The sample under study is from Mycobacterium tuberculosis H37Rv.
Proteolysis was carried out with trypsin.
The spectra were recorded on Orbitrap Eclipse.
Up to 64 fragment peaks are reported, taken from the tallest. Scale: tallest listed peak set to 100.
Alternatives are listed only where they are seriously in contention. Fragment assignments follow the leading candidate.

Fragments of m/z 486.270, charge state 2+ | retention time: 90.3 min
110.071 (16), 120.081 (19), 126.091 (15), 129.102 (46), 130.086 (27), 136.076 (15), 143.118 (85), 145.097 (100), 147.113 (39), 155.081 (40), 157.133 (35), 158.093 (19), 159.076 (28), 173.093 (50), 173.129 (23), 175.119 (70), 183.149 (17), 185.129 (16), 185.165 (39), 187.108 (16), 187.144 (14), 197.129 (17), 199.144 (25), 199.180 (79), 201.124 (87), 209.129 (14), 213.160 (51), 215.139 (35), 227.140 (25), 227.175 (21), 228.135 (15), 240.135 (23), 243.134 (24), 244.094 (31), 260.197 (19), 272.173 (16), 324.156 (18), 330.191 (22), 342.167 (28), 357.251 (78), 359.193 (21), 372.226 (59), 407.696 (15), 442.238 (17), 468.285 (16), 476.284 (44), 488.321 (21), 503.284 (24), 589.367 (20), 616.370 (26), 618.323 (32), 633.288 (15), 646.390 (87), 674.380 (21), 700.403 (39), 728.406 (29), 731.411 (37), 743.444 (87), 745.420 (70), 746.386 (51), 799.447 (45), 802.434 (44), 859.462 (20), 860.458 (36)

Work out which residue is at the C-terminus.
Lysine, i.e. K.

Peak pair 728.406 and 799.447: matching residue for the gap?
The gap amounts to 71.041; the matching residue is alanine (A) at residue mass 71.037.

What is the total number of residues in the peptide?
It has 9 residues.

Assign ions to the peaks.
129.102,y1-H2O
130.086,y1-NH3
145.097,a2
147.113,y1
155.081,b2-H2O
173.093,b2
260.197,y2
357.251,y3
468.285,y4-NH3
728.406,y6
799.447,y7

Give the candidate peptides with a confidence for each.
* TAAGWQPLK 0.99

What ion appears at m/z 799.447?
m/z: 799.447 | Ion: y7 | Description: the last 7 residues (AGWQPLK), charge 1+

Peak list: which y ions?
y1, y2, y3, y6 and y7.

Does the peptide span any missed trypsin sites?
The peptide contains none.